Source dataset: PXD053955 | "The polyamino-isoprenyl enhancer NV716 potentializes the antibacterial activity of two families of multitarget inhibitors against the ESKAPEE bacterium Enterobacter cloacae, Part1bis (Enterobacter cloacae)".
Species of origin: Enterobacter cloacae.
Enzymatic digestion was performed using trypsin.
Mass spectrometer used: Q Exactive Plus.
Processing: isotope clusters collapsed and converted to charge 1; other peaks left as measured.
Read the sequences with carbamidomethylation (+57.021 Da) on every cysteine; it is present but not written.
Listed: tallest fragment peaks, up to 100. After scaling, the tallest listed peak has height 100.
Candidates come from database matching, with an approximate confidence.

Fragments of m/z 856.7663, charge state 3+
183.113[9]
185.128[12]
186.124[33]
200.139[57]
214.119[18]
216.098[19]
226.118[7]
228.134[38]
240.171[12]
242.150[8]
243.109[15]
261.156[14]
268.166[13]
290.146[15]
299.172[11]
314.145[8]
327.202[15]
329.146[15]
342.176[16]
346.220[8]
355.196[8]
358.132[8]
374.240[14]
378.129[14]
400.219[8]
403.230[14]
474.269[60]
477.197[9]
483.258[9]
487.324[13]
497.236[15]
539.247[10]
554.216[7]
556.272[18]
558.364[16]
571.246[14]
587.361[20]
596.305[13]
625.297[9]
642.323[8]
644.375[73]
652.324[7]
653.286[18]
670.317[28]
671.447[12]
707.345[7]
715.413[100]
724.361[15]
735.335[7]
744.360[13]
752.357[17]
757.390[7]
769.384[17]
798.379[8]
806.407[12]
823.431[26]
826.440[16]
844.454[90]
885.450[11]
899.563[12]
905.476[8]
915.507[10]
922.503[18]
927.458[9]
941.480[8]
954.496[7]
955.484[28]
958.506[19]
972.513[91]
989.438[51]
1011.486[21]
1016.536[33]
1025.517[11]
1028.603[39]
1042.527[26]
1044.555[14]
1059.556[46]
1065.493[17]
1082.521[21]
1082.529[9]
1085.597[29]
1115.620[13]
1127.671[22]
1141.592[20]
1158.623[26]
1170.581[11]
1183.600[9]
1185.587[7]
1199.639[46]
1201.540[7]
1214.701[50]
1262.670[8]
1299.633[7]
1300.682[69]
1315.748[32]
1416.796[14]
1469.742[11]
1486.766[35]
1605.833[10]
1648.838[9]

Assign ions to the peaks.
290.146: y2
403.230: y3
474.269: y4
644.375: y6
715.413: y7
844.454: y8
972.513: y9
1085.597: y10
1199.639: y11
1300.682: y12
1486.766: y13
214.119: b2
342.176: b3
571.246: b5
670.317: b6
769.384: b7
1011.486: b9
1082.521: b10
826.440: y8-18
954.496: y9-18
955.484: y9-17
1469.742: y13-17
941.480: y17-17^2
554.216: b5-17
653.286: b6-17
752.357: b7-17
1065.493: b10-17
186.124: a2
642.323: a6
185.128: IA internal
200.139: VQ-28 internal
216.098: TN internal
228.134: VQ internal
242.150: LQ internal
243.109: QN internal
314.145: NQA internal
329.146: NDV internal

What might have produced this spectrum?
NVQNDVVNQAWTNLQEAGIAIDR (firm)